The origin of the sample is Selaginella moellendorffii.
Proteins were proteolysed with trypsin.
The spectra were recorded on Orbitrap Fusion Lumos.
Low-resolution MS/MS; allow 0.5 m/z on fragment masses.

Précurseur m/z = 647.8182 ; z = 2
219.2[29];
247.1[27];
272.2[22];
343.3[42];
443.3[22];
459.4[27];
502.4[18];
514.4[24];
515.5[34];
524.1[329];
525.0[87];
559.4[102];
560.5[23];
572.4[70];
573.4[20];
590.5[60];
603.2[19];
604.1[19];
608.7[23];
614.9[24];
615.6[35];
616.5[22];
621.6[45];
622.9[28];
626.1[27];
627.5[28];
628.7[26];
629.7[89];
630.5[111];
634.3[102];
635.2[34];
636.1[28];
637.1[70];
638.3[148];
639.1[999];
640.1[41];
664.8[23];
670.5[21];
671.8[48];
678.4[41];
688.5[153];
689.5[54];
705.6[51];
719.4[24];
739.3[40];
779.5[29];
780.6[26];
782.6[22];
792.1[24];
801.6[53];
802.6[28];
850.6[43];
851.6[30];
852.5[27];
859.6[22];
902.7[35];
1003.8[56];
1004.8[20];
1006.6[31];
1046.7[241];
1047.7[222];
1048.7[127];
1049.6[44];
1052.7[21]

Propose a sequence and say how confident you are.
QYTTIESEAPR (prob. 99%)

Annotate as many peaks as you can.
{"y2": 272.2, "y3": 343.3, "y5": 559.4, "y5 isotope": 560.5, "b5-NH3": 590.5, "precursor-H2O 2+": 639.1, "y6-H2O": 670.5, "y6": 688.5, "y6 isotope": 689.5, "b6-NH3": 719.4, "y7": 801.6, "y7 isotope": 802.6, "b9-NH3": 1006.6}